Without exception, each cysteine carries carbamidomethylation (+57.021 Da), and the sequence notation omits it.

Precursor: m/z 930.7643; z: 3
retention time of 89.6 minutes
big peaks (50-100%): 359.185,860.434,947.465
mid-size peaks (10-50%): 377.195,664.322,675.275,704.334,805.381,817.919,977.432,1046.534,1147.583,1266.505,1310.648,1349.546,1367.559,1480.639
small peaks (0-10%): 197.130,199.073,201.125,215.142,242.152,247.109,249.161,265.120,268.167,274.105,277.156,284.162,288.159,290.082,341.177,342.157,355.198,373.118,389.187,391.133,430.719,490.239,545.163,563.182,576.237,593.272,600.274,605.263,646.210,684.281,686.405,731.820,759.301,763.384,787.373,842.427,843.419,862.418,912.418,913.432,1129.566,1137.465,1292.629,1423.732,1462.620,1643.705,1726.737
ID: KMETDVTGDCETLYTVSPVASEW[Oxidation]R
Probability correct: 75%
Neutral mass: 2789.271 Da
Matched peaks: PV internal 197.130 | VT internal 201.125 | TL internal 215.142 | YT-H2O internal 247.109 | LY-CO internal 249.161 | YT internal 265.120 | PVA internal 268.167 | TGD internal 274.105 | LY internal 277.156 | VSP internal 284.162 | TVS internal 288.159 | CE internal 290.082 | SPVA internal 355.198 | y2-H2O 359.185 | CET-H2O internal 373.118 | y2 377.195 | b3 389.187 | CET internal 391.133 | y7^2 430.719 | b4 490.239 | y4 593.272 | b5 605.263 | b12-H2O^2 675.275 | b12^2 684.281 | b6 704.334 | b13-H2O^2 731.820 | y6 763.384 | b7-H2O 787.373 | b7 805.381 | y7-H2O 842.427 | y7 860.434 | y8 947.465 | b9 977.432 | y9 1046.534 | y10-H2O 1129.566 | b10 1137.465 | y10 1147.583 | b11 1266.505 | y11-H2O 1292.629 | y11 1310.648 | b12-H2O 1349.546 | b12 1367.559 | y12 1423.732 | b13-H2O 1462.620 | b13 1480.639 | b14 1643.705 | b15-H2O 1726.737

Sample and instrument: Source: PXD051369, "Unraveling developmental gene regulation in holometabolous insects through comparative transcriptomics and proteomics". Sample source (organism): Bombyx mori. Experimental condition: material: whole animal; time: egg, freshly laid (white); stage: egg. The enzyme used for digestion was trypsin. The spectra come from Orbitrap Exploris 480, and fragmentation was by HCD.